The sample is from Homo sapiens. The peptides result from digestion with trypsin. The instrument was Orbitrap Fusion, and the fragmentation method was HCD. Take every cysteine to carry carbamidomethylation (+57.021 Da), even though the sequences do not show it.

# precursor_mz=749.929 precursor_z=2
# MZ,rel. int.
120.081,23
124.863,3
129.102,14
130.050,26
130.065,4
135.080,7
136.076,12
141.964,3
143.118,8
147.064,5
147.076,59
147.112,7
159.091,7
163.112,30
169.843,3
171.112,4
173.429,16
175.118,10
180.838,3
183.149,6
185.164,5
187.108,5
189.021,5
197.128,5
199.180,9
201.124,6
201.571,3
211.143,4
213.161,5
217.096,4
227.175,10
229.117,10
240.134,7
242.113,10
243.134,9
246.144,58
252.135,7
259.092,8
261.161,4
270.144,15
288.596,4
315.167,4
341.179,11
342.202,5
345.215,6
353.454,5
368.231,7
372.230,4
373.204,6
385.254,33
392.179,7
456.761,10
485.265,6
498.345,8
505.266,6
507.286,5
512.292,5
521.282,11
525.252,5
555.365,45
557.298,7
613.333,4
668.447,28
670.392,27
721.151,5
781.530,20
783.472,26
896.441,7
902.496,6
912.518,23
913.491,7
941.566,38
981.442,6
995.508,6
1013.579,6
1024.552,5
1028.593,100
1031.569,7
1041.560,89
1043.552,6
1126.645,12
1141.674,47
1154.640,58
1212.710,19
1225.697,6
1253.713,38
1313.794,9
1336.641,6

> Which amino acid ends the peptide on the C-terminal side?
Glutamine, symbol Q.

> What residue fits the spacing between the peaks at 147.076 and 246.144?
For a gap of 99.068, the match is valine (V), with residue mass 99.068.

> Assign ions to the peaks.
147.076,y1
246.144,y2
345.215,y3
557.298,b6
670.392,b7
783.472,b8
912.518,b9
456.761,b9²⁺
1041.560,b10
521.282,b10²⁺
1154.640,b11
1253.713,b12
130.050,y1-NH3
229.117,y2-NH3
1126.645,a11
315.167,internal ISN
342.202,internal ELV

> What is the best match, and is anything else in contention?
KGGISNILEELVVQ (confident, 99%)

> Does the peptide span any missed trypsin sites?
Yes; the enzyme missed 1, after K1.

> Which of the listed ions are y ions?
y1, y2 and y3.

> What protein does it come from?
T-complex protein 1 subunit delta (CCT4, P50991), residues 497 to 510.

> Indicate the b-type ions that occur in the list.
b6, b7, b8, b9, b10, b11 and b12.